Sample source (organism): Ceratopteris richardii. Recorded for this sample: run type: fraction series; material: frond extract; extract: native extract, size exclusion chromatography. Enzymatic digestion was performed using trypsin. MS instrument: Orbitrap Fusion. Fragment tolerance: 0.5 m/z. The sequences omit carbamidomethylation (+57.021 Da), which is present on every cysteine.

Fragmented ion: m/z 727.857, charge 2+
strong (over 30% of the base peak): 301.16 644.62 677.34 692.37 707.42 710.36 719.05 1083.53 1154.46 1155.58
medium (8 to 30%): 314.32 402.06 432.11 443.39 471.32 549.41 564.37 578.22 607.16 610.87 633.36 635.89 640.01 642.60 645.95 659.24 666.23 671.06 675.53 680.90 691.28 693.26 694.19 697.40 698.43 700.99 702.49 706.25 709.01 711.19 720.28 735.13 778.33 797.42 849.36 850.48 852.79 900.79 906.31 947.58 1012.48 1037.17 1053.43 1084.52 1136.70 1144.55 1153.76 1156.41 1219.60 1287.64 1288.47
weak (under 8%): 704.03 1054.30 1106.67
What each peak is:
301.16  y3
402.06  y4
549.41  y5
578.22  a5
659.24  b6-H2O
671.06  y12++
677.34  y6
719.05  parent-H2O++
778.33  y7 or b7
849.36  y8
850.48  y8 isotope
906.31  b8
1012.48  y9
1053.43  b9
1054.30  b9 isotope
1083.53  y10
1084.52  y10 isotope
1154.46  b10
1155.58  b10 isotope
Best hit: NAWAYATQFTPGK
Confidence: 0.99
Mods: none | Calculated mass: 1453.6990 Da | Matched intensity: 40% | Measured neutral mass: 1453.699 Da